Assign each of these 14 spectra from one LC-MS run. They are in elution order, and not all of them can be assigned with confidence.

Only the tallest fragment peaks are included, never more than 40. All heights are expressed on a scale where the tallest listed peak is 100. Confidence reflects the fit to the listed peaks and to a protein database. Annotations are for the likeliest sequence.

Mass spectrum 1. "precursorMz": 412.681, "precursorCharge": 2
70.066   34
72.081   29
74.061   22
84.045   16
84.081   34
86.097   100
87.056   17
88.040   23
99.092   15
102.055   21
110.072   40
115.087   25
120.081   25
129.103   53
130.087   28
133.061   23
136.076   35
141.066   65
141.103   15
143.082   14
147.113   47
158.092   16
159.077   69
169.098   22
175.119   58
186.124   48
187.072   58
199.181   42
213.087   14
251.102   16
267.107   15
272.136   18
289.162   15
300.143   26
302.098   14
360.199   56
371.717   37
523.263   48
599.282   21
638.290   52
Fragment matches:
* 87.056 = N immonium
* 88.040 = D immonium
* 136.076 = Y immonium
* 158.092 = y1-NH3
* 159.077 = a2
* 175.119 = y1
* 187.072 = b2
* 272.136 = y2-NH3
* 289.162 = y2
* 302.098 = b3
* 360.199 = y3
* 523.263 = y4
* 638.290 = y5
Top hit: ADDYANR (90%)

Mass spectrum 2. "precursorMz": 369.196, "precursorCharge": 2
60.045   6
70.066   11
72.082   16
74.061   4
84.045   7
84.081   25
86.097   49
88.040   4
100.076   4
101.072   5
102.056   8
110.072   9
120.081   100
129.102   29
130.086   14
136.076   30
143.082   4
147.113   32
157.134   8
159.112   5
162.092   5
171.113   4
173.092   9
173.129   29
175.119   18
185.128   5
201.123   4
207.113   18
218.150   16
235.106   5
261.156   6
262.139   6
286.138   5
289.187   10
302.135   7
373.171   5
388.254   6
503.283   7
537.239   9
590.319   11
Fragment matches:
* 60.045 = S immonium
* 72.082 = V immonium
* 84.081 = K-NH3 immonium
* 88.040 = D immonium
* 120.081 = F immonium
* 129.102 = y1-H2O
* 130.086 = y1-NH3
* 143.082 = AA internal
* 147.113 = y1
* 171.113 = VA internal
* 201.123 = y2-NH3
* 207.113 = a2
* 218.150 = y2
* 235.106 = b2
* 286.138 = DVA internal
* 289.187 = y3
* 302.135 = SDV internal
* 373.171 = SDVA internal
* 388.254 = y4
* 503.283 = y5
* 590.319 = y6
Top hit: FSDVAAK (95%)

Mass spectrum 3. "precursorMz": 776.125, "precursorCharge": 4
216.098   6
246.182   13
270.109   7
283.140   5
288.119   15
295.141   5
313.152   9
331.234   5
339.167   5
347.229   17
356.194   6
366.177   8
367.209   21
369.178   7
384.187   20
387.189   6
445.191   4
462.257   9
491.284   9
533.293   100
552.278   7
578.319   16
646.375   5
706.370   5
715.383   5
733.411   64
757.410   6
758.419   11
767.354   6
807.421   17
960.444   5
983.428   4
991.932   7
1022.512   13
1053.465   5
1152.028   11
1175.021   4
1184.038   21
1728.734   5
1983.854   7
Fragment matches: nothing assigned
Top hit: none found

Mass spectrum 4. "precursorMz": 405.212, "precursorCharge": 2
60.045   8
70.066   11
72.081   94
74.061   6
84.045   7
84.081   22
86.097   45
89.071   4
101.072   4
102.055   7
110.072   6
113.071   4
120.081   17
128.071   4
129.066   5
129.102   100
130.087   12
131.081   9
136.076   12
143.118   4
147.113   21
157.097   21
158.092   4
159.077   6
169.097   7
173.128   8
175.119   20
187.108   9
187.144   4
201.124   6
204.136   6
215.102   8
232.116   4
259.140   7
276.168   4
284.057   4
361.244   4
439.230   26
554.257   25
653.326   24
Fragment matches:
* 72.081 = V immonium
* 74.061 = T immonium
* 129.102 = a2
* 136.076 = Y immonium
* 157.097 = b2
* 158.092 = y1-NH3
* 175.119 = y1
* 187.108 = VD-CO internal
* 215.102 = VD internal
* 259.140 = y2-NH3
* 276.168 = y2
* 439.230 = y3
* 554.257 = y4
* 653.326 = y5
Top hit: GVVDYTR (90%)

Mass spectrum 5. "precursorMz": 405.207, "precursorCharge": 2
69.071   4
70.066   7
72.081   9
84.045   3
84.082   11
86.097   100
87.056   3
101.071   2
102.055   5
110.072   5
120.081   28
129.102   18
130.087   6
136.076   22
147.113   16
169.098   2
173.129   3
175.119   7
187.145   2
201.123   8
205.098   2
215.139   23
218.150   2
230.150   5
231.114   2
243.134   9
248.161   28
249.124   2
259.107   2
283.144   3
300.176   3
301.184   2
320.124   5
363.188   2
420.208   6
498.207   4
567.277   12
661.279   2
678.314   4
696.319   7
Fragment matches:
* 84.045 = E-H2O immonium
* 84.082 = K-NH3 immonium
* 86.097 = L/I immonium
* 102.055 = E immonium
* 120.081 = F immonium
* 129.102 = y1-H2O
* 130.087 = y1-NH3
* 147.113 = y1
* 205.098 = FG internal
* 215.139 = a2
* 230.150 = y2-H2O
* 243.134 = b2
* 248.161 = y2
* 320.124 = FGD internal
* 363.188 = y3
* 420.208 = y4
* 567.277 = y5
* 678.314 = y6-H2O
* 696.319 = y6
Top hit: IEFGDTK (98%)

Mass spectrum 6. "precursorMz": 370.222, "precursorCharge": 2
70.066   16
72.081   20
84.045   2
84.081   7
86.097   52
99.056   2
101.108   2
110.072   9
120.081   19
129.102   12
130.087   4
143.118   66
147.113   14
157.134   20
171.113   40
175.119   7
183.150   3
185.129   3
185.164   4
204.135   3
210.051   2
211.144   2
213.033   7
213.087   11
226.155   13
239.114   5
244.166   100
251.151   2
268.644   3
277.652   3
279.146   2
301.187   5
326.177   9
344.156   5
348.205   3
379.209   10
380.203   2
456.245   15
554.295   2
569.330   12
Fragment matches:
* 70.066 = P immonium
* 84.081 = K-NH3 immonium
* 86.097 = L/I immonium
* 101.108 = K immonium
* 129.102 = y1-H2O
* 130.087 = y1-NH3
* 143.118 = a2
* 147.113 = y1
* 171.113 = b2
* 183.150 = LP-CO internal
* 211.144 = LP internal
* 213.087 = PD internal
* 226.155 = y2-H2O
* 244.166 = y2
* 456.245 = y4
* 569.330 = y5
Top hit: IGLPDPK (60%)

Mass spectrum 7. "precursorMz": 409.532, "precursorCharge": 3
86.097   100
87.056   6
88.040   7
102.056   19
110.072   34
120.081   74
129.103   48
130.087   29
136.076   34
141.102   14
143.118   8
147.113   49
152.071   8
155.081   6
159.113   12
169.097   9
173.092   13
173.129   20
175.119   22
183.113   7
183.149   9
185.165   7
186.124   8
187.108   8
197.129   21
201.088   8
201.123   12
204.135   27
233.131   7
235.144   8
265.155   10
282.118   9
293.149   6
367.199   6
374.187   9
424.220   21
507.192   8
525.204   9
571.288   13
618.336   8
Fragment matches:
* 86.097 = L/I immonium
* 110.072 = H immonium
* 120.081 = F immonium
* 129.103 = y1-H2O
* 130.087 = y1-NH3
* 136.076 = Y immonium
* 147.113 = y1
* 173.129 = SI-CO internal
* 183.113 = SI-H2O internal
* 186.124 = y2-H2O
* 187.108 = y2-NH3
* 201.123 = SI internal
* 204.135 = y2
* 282.118 = b3
* 367.199 = y3
* 424.220 = y4
* 525.204 = b6-H2O
* 571.288 = y5
Top hit: SGHSSSIFGYGK (98%)

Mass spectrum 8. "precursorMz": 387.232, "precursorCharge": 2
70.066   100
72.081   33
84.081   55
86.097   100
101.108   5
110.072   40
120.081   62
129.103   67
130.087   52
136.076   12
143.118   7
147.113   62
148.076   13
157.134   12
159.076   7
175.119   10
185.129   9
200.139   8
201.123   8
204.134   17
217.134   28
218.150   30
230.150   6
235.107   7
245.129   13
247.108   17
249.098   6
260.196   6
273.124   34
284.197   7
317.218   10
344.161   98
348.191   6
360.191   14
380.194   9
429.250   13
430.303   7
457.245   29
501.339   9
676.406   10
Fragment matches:
* 72.081 = V immonium
* 84.081 = K-NH3 immonium
* 86.097 = L/I immonium
* 101.108 = K immonium
* 129.103 = y1-H2O
* 130.087 = y1-NH3
* 147.113 = y1
* 159.076 = b2
* 245.129 = a3
* 260.196 = y2
* 273.124 = b3
* 284.197 = AVI internal
* 344.161 = b4
* 430.303 = y4
* 501.339 = y5
Top hit: TGNAAVIK (55%)

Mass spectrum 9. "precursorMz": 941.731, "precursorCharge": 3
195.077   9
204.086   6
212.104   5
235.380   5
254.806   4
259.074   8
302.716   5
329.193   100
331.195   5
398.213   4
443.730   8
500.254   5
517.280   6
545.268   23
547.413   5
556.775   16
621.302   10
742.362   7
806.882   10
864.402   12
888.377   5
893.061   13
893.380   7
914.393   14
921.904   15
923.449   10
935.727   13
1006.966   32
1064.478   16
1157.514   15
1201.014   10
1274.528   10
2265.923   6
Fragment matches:
* 212.104 = b2-CH4SO
* 259.074 = b2-NH3
* 443.730 = y9^2
* 556.775 = y11^2
* 621.302 = y12^2
* 742.362 = y14^2
* 806.882 = y15^2
* 864.402 = y16^2
* 921.904 = y17^2
* 935.727 = prec-H2O^3
* 1006.966 = y19^2
* 1064.478 = y20^2
* 1157.514 = y22^2
* 1201.014 = y23^2
* 1274.528 = y24^2
Top hit: QM[Oxidation]M[Oxidation]SGEDGLDDEIEEPEPAREGGSGR (90%)

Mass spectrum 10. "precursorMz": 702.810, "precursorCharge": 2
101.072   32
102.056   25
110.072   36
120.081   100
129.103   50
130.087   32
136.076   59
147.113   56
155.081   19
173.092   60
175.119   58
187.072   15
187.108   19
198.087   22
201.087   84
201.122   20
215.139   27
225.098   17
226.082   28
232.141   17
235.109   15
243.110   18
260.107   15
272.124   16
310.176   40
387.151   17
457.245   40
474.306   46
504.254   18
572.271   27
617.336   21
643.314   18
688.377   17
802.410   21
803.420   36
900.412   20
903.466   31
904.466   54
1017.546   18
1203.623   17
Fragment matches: nothing assigned
Top hit: no confident match
Some peaks fit a peptide that may have been co-isolated: AEADLTNALNASGR (2+, m/z 701.85): y1 175.119, b2 201.087, y2 232.141, b3 272.124, b4 387.151, y5 504.254, y6 617.336, y7 688.377, y9 903.466

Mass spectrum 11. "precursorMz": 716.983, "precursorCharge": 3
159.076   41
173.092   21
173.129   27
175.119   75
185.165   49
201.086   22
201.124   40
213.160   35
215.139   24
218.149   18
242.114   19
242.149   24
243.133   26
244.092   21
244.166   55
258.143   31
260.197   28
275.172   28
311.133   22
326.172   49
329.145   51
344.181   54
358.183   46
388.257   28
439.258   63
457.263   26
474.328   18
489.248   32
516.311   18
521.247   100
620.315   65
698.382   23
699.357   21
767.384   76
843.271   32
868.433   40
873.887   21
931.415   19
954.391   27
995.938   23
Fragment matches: nothing assigned
Top hit: no confident match

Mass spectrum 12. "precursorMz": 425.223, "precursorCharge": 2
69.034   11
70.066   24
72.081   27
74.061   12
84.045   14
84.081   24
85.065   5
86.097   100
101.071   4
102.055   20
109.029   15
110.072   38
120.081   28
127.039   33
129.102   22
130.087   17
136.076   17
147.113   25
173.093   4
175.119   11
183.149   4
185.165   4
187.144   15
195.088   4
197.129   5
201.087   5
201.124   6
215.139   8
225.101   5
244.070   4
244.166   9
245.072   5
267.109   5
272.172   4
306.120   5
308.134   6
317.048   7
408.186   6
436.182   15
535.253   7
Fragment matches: nothing assigned
Top hit: no peptide assigned

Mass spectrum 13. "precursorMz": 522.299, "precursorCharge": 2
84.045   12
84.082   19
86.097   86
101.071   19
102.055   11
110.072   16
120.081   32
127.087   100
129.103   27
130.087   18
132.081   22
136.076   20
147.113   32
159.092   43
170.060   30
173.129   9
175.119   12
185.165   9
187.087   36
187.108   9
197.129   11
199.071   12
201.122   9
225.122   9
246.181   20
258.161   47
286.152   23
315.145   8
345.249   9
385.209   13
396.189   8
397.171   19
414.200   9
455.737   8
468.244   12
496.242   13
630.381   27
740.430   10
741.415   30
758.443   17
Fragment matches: nothing assigned
Top hit: unknown

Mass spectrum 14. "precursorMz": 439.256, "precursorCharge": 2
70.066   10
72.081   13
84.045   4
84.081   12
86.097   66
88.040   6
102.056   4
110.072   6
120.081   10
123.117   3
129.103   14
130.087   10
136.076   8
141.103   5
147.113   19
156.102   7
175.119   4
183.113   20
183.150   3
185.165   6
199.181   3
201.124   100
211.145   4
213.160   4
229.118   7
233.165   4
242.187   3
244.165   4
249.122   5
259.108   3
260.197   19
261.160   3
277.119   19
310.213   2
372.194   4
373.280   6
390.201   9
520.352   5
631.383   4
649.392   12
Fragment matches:
* 84.045 = E-H2O immonium
* 84.081 = K-NH3 immonium
* 86.097 = L/I immonium
* 88.040 = a1
* 102.056 = E immonium
* 120.081 = F immonium
* 129.103 = y1-H2O
* 130.087 = y1-NH3
* 147.113 = y1
* 201.124 = a2
* 229.118 = b2
* 233.165 = FI-CO internal
* 242.187 = y2-H2O
* 249.122 = EF-CO internal
* 259.108 = EF-H2O internal
* 260.197 = y2
* 261.160 = FI internal
* 277.119 = EF internal
* 372.194 = IEF-H2O internal
* 373.280 = y3
* 390.201 = IEF internal
* 520.352 = y4
* 631.383 = y5-H2O
* 649.392 = y5
Top hit: DIEFILK (90%)

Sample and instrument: The study covers Caenorhabditis elegans and Homo sapiens. Digested with trypsin. For these measurements the instrument was Q Exactive HF and fragmentation was done by HCD.